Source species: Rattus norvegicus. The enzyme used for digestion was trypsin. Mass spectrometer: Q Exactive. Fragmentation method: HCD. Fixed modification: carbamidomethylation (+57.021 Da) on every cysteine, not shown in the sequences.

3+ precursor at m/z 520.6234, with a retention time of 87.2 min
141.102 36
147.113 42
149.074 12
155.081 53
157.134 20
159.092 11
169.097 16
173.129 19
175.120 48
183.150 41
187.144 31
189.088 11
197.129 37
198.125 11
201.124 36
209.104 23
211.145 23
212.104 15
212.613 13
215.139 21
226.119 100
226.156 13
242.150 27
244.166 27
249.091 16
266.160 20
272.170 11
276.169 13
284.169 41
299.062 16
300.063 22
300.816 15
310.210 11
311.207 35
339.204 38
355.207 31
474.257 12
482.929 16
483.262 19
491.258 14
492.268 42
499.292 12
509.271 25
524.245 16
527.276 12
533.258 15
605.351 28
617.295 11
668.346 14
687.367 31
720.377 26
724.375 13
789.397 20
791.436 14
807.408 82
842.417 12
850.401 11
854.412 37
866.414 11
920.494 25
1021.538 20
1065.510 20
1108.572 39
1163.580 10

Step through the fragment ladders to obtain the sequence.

Precursor: m/z 520.6234; charge: 3+; neutral mass: 1558.848 Da.

Series: y; read from: C-terminus; start: water plus a proton (19.018):
y1 147.113: +128.095 = K
y2 284.169: +137.056 = H
y3 355.207: +71.038 = A
y4 492.268: +137.061 = H
y5 605.351: +113.083 = L/I
y6 720.377: +115.026 = D
y7 807.408: +87.031 = S
y8 920.494: +113.086 = L/I
y9 1021.538: +101.044 = T
y10 1108.572: +87.034 = S
Gap between the last y ion and the whole peptide (MH+): 451.28 = an unread stretch

Reading from the N-terminal end, the b series starts at a proton (1.007):
b2 211.145: +210.138 = a mass that would fit L/I + P
b(n) 339.204: +128.059 = a mass that would fit Q, or A + G

Given the precursor mass, the b ion at 339.204 and the y ion at 1108.572 break bonds that are 113.09 apart: L/I

The steps fix {210.138}{128.059}LSTLSDLHAHK, where a mass stands for residues that they leave open. Mass does not tell L from I, so L stands for either.

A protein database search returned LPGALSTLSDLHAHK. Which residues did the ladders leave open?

210.138 = LP (calculated 210.137)
128.059 = GA (calculated 128.059)
Total: 1558.847 Da calculated, 1558.848 Da from the precursor.

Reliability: very strong, 99%
Annotated peaks: 226.119 -> int. PGA; 807.408 -> y7; 147.113 -> y1; 492.268 -> y4; 183.150 -> a2; 284.169 -> y2; 1108.572 -> y10; 339.204 -> b4; 311.207 -> a4; 355.207 -> y3; 605.351 -> y5; 242.150 -> int. GAL; 720.377 -> y6; 920.494 -> y8; 211.145 -> b2; 789.397 -> y7-H2O; 266.160 -> y2-H2O; 1021.538 -> y9; 483.262 -> y14^3 isotope; 482.929 -> y14^3; 474.257 -> y4-H2O